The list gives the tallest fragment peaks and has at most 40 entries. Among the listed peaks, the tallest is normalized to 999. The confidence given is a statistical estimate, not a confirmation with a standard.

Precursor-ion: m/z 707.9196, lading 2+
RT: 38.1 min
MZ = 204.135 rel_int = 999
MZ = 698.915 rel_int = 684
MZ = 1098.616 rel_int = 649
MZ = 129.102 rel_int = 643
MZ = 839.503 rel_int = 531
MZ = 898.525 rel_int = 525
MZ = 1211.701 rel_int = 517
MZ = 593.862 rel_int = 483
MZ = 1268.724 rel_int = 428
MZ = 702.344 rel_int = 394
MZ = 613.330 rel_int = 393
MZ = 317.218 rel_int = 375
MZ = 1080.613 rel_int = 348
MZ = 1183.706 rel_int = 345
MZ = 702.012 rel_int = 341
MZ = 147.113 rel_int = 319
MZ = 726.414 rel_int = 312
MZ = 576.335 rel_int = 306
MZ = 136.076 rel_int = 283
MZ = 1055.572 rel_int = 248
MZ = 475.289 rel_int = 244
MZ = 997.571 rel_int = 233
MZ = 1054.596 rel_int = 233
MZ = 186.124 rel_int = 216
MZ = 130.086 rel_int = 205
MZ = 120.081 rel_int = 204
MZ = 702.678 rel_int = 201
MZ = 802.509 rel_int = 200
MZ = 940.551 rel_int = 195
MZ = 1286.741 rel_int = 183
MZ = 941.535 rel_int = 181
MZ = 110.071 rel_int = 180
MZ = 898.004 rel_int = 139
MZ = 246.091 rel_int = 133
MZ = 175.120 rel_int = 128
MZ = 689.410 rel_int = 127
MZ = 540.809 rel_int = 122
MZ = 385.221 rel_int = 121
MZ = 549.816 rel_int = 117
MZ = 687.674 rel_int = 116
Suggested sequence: LDRIDIITGTLGK (0.99)
Mods: none | Monoisotopic mass: 1413.8191 Da | Bond coverage: 10 of 12 | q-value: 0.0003 | Protein match: 2-amino-3-ketobutyrate coenzyme A ligase (kbl, F0RGP3) | Protein's organism: Cellulophaga lytica | Neutral mass: 1413.825 Da | Cleavage: one end was not made by the enzyme | Stretches of unproven order: L1-D2, I4-D5
Fragment ions: [(147.113, "y1"), (204.135, "y2"), (317.218, "y3"), (475.289, "y5"), (576.335, "y6"), (802.509, "y8"), (593.862, "y11 2+"), (385.221, "b3"), (613.330, "b5"), (726.414, "b6"), (839.503, "b7"), (940.551, "b8"), (997.571, "b9"), (1098.616, "b10"), (549.816, "b10 2+"), (1211.701, "b11"), (1268.724, "b12"), (129.102, "y1-H2O"), (130.086, "y1-NH3"), (186.124, "y2-H2O"), (1080.613, "b10-H2O"), (540.809, "b10-H2O 2+"), (1183.706, "a11"), (698.915, "prec-H2O 2+")]

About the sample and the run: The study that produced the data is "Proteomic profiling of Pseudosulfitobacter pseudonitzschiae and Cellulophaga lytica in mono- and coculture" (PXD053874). Organisms in this study: Cellulophaga lytica and Pseudosulfitobacter pseudonitzschiae. Experimental condition: material: cells from agar colonies; medium: RMAR agar (1.2% agar). The protein sample was treated with trypsin for digestion. Which instrument and fragmentation? Orbitrap Exploris 480 and HCD.